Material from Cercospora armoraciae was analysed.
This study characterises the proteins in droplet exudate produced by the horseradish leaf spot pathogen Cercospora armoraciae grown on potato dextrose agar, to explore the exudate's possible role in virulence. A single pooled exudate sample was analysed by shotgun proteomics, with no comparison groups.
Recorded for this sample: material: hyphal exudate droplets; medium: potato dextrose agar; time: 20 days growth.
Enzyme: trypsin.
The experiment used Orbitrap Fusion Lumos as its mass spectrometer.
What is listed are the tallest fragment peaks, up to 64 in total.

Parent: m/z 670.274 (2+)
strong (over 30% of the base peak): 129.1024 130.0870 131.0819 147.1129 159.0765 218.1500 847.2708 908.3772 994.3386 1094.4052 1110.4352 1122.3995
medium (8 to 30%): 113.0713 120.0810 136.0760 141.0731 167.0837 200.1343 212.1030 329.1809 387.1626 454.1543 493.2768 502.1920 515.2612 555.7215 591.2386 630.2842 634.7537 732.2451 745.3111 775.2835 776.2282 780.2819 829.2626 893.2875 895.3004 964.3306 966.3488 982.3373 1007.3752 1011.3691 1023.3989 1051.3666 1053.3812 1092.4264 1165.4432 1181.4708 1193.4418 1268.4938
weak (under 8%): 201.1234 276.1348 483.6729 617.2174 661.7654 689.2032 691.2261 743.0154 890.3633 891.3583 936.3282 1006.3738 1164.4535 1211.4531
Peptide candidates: {"ASASDYDDFQAK, carrying a sodium ion in place of a proton (+21.982 Da) at an undetermined site": "90%"}
Protein match: Glucose-methanol-choline oxidoreductase N-terminal domain-containing protein (CKM354_001161900, A0A9P3CYR5) | Residues: 104-115 | Precursor neutral mass: 1338.533 Da
Marked peaks:
* 147.1129 = y1
* 218.1500 = y2
* 493.2768 = y4
* 1023.3989 = y8
* 1110.4352 = y9
* 555.7215 = y9^2+
* 1181.4708 = y10
* 591.2386 = y10^2+
* 1268.4938 = y11
* 634.7537 = y11^2+
* 159.0765 = b2
* 454.1543 = b5
* 617.2174 = b6
* 732.2451 = b7
* 847.2708 = b8
* 994.3386 = b9
* 1122.3995 = b10
* 1193.4418 = b11
* 129.1024 = y1-H2O
* 130.0870 = y1-NH3
* 201.1234 = y2-NH3
* 329.1809 = y3-NH3
* 1006.3738 = y8-NH3
* 1092.4264 = y9-H2O
* 1164.4535 = y10-NH3
* 212.1030 = b3-H2O
* 829.2626 = b8-H2O
* 131.0819 = a2
* 966.3488 = a9
* 1094.4052 = a10
* 1165.4432 = a11
* 661.7654 = precursor-NH3^2+
* 276.1348 = internal-FQ
* 120.0810 = immonium F
* 136.0760 = immonium Y
* 1007.3752 = y8-NH3 13C